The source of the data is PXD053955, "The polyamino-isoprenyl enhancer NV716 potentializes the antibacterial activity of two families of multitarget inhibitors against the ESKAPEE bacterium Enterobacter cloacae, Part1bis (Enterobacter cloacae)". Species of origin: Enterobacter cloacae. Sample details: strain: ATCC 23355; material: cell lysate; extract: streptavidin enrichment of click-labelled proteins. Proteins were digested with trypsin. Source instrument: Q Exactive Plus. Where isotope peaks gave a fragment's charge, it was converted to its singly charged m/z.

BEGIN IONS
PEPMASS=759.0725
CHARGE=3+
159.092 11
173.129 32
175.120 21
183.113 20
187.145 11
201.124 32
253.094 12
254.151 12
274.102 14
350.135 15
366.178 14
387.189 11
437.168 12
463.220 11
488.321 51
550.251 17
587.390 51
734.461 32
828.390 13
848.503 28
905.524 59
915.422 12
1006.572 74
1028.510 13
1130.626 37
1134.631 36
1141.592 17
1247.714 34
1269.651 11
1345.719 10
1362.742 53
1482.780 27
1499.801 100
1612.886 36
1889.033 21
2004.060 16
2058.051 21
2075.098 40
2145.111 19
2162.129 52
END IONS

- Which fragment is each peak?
  y(1) (175.120), y(4) (488.321), y(5) (587.390), y(6) (734.461), y(7) (848.503), y(8) (905.524), y(9) (1006.572), y(10) (1134.631), y(11) (1247.714), y(12) (1362.742), y(13) (1499.801), y(14) (1612.886), y(16) (1889.033), y(17) (2004.060), y(18) (2075.098), y(19) (2162.129), b(2) (201.124), b(4) (387.189), b(5) (550.251), b(9) (1028.510), b(10) (1141.592), b(11) (1269.651), y(12)-NH3 (1345.719), y(13)-NH3 (1482.780), y(19)-NH3 (2145.111), b(2)-H2O (183.113), b(3)-H2O (254.151), a(2) (173.129), internal HD (253.094), internal SAD (274.102), internal ADY (350.135), internal IHD (366.178), internal SADY (437.168), internal ADYI (463.220)

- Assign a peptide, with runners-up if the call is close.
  {"LSADYIIHDLQTGNFVTVLR": 0.99}

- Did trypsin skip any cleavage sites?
  No site was missed.

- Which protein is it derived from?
  IucA/IucC family siderophore biosynthesis protein (DN595_15465, A0AB37VH99), residues 471 to 490; number of other genes with the same peptide: 5.